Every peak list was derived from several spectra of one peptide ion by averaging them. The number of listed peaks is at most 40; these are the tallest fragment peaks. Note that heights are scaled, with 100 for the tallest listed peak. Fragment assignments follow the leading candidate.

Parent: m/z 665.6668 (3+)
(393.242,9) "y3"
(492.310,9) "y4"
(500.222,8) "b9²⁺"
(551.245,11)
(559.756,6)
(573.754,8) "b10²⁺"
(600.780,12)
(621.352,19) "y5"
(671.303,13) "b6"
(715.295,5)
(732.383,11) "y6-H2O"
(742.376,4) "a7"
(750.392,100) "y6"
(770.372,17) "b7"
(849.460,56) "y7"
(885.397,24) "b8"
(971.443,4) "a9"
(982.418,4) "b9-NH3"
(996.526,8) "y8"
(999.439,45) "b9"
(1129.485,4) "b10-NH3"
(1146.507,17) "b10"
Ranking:
- GLTHFDVDNFVEEVFVK, near certain, 99%
Modifications: none
Chemical formula: C93H135N21O28
Share of listed intensity explained: 92%
Bond coverage: 9 of 16

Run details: The biological material was derived from Zea mays. Acquired with CID fragmentation.